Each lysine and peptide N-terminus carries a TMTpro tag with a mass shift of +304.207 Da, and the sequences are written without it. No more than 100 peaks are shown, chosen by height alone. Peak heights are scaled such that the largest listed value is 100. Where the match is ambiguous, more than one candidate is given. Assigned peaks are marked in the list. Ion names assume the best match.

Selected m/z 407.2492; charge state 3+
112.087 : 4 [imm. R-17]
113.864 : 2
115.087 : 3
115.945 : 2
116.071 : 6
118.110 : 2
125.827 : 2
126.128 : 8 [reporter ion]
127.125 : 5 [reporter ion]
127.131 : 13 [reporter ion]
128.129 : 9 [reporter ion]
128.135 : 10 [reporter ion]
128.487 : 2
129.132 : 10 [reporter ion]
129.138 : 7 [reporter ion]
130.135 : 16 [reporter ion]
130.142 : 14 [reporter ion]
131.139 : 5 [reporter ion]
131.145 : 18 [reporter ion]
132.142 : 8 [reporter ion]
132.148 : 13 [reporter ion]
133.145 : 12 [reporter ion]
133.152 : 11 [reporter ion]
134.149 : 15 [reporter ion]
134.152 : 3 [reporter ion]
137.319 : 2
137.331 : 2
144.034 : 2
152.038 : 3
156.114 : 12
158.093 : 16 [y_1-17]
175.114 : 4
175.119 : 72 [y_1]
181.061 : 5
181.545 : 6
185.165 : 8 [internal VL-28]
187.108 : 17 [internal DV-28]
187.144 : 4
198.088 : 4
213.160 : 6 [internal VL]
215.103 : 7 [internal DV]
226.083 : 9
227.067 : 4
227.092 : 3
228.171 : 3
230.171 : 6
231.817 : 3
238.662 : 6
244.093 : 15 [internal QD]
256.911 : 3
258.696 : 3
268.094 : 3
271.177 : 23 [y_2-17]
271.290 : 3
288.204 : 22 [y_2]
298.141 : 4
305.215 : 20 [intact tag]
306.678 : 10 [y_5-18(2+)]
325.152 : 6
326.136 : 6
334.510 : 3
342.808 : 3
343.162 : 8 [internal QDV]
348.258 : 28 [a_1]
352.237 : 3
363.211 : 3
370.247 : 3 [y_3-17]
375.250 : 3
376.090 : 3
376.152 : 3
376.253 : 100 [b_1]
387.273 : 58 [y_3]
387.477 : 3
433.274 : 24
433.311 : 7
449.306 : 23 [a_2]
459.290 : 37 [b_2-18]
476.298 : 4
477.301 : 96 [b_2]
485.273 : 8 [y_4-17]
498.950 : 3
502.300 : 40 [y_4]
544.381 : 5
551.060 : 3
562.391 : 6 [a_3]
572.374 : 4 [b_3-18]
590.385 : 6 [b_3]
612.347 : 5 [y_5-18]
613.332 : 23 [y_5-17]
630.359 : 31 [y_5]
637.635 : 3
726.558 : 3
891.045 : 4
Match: ATIQDVLR
ID confidence: 80%
Lower-ranked matches: ATLQDVIR 20%
I/L variants: identical fragment masses.

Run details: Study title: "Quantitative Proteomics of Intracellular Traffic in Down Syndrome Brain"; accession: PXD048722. The sample was obtained from Mus musculus. Proteolytic enzyme: trypsin. MS/MS acquired on Orbitrap Fusion.